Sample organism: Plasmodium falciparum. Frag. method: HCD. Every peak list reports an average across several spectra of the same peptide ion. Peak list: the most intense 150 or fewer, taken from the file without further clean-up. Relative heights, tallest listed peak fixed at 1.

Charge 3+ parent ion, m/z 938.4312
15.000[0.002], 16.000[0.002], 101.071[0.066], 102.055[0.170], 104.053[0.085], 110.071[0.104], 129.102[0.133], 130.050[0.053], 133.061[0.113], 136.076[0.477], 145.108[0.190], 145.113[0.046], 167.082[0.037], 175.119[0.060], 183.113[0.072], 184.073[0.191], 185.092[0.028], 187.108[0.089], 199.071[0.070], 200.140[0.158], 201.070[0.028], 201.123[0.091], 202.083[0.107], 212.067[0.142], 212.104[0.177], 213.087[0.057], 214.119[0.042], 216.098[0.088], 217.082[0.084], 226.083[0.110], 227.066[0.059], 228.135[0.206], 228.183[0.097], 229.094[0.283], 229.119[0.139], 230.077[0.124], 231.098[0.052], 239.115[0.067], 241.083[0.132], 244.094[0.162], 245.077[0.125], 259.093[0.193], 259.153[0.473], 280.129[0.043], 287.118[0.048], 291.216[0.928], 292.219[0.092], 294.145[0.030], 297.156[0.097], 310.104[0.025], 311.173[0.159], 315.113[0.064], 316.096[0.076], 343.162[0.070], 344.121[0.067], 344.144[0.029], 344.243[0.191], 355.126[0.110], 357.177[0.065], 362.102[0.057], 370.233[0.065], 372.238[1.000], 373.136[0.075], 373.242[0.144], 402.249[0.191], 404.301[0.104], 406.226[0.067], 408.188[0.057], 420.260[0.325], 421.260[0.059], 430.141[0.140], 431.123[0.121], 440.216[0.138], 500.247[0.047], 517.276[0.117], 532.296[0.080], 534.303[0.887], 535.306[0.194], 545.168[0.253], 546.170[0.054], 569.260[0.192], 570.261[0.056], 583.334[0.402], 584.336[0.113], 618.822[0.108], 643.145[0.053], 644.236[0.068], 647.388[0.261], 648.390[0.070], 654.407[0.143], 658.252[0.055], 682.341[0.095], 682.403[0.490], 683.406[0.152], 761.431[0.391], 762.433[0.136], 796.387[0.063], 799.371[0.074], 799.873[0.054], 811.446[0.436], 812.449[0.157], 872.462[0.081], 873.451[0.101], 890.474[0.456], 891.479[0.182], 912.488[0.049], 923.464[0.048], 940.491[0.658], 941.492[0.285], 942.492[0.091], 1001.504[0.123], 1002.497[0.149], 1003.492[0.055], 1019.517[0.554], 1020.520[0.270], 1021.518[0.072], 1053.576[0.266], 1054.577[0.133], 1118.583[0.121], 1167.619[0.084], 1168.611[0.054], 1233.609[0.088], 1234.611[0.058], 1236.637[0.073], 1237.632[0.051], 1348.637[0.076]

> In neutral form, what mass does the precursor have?
2812.272 Da, the result of (m/z minus 1.00728) times 3.

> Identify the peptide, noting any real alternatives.
[iTRAQ4plex]-NIPNVEEINS[Phospho]MDDVEENINEK[iTRAQ4plex] [0.99]

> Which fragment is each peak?
372.238 b2; 291.216 y1; 534.303 y3; 940.491 b7; 1019.517 y7; 682.403 b5; 259.153 b1; 890.474 y6; 811.446 b6; 583.334 b4; 761.431 y5; 420.260 y2; 941.492 b7 13C; 1020.520 y7 13C; 1053.576 b8; 647.388 y4; 228.135 int(IN); 535.306 y3 13C; 259.093 int(EE); 569.260 int(PNVEE); 402.249 y2-H2O; 344.243 a2; 145.108 whole tag; 891.479 y6 13C; 212.104 int(PN); 102.055 imm(E); 244.094 int(EN); 311.173 int(PNV); 200.140 int(IN-CO); 812.449 b6 13C; 683.406 b5 13C; 1002.497 y7-NH3; 373.242 b2 13C; 654.407 a5; 229.119 int(VE); 440.216 int(PNVE); 762.433 y5 13C; 1054.577 b8 13C; 241.083 int(EE-H2O); 1001.504 y7-H2O; 1118.583 y8; 517.276 y3-NH3; 584.336 b4 13C; 226.083 int(EN-H2O); 355.126 int(EEN-H2O); 873.451 y6-NH3; 682.341 int(PNVEEI); 292.219 y1 13C; 942.492 b7 13C2; 201.123 int(VE-CO); 1233.609 y9; 216.098 int(EN-CO); 104.053 imm(M); 1167.619 b9; 872.462 y6-H2O; 1348.637 y10; 373.136 int(EEN); 1236.637 b10-H3PO4; 1021.518 y7 13C2; 343.162 int(NVE); 648.390 y4 13C; 357.177 int(EIN); 421.260 y2 13C; 1234.611 y9 13C; 362.102 int(MDD); 570.261 int(PNVEE) 13C; 1003.492 y7-NH3 13C; 1168.611 b9 13C; 231.098 int(EE-CO); 1237.632 b10-H3PO4 13C; 912.488 a7; 923.464 b7-NH3; 214.119 int(NV); 344.144 int(DVE)